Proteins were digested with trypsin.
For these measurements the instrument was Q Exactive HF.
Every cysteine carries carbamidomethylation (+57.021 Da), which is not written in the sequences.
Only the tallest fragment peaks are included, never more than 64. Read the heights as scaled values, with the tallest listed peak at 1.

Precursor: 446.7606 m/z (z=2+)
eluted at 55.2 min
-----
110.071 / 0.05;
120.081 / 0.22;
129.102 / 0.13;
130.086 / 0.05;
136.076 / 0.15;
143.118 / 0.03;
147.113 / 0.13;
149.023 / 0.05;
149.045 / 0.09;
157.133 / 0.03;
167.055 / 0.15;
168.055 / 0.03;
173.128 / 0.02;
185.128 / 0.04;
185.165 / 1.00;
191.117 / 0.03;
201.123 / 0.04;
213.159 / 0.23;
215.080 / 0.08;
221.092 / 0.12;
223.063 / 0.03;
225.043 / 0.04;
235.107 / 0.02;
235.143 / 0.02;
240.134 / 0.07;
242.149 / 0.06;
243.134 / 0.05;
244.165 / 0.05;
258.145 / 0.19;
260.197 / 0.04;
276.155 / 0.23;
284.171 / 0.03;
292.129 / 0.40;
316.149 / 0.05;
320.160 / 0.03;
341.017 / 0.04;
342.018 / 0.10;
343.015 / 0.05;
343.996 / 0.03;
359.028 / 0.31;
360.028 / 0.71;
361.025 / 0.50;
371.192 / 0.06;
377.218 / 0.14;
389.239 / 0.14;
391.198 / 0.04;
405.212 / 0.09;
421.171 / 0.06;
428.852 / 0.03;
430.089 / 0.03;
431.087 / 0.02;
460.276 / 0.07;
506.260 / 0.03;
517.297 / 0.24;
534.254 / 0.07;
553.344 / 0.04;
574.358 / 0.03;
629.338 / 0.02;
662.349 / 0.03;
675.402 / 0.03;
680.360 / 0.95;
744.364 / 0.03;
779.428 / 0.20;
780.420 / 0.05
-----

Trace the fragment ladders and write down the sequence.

A neutral mass of 891.507 Da follows from the precursor at m/z 446.7606 with charge 2+.

For the y series, read from the C-terminus and start from water plus a proton (19.018):
y1 147.113: +128.095 = K
y2 276.155: +129.042 = E
y3 389.239: +113.084 = L/I
y4 460.276: +71.037 = A
y5 517.297: +57.021 = G
y6 680.360: +163.063 = Y
y7 779.428: +99.068 = V
From the last y ion up to MH+: 113.09 = L/I

Assigned peptide IVYGAIEK, theoretical mass 891.507 Da. Caveat: nothing in these steps tells L from I.

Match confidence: high, 99%
Matched peaks:
- 147.113: y1
- 276.155: y2
- 389.239: y3
- 460.276: y4
- 517.297: y5
- 680.360: y6
- 779.428: y7
- 213.159: b2
- 129.102: y1-H2O
- 130.086: y1-NH3
- 258.145: y2-H2O
- 662.349: y6-H2O
- 185.165: a2
- 157.133: int. AI-CO
- 185.128: int. AI
- 221.092: int. YG
- 242.149: int. GAI
- 243.134: int. IE
- 292.129: int. YGA
- 320.160: int. VYG
- 371.192: int. GAIE
- 391.198: int. VYGA
- 405.212: int. YGAI
- 136.076: Imm-Y